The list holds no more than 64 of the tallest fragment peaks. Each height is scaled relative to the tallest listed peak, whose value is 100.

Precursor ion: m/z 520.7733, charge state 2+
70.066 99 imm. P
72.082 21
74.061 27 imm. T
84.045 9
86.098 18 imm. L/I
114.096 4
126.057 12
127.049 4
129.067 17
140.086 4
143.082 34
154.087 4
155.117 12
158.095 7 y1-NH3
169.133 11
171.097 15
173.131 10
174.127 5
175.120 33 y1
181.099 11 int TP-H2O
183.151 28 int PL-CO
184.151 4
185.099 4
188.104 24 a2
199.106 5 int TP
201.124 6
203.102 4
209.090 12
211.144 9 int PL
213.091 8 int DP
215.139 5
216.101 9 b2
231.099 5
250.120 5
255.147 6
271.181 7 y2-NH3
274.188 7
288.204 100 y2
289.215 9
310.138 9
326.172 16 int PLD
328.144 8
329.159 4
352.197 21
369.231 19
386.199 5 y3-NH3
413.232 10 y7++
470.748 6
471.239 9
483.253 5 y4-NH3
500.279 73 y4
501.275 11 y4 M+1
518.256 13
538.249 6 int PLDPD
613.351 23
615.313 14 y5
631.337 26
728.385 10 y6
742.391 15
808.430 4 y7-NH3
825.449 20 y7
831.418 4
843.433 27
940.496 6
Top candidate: NTPLDPDLR (confidence 0.99)
Formula: C44H73N13O16
Monoisotopic mass: 1039.5298 Da
Bonds covered: 6 of 8
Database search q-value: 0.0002
Source protein: Stabilizer of axonemal microtubules 1 isoform X1 (725523, A0A7M7H2L2)
Residues: 360-368
Residues the ladder does not order: N1-T2, P6-D7

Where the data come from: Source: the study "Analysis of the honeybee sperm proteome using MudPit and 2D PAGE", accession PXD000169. The material is from Apis mellifera. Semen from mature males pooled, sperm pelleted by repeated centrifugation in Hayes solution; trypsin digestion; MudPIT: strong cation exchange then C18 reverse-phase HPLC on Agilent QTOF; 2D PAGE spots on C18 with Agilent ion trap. Sample details: material: sperm; time: adult male, 2-3 weeks after emergence; method: MudPIT, strong cation exchange then C18, Agilent QTOF. Protease for the digest: trypsin.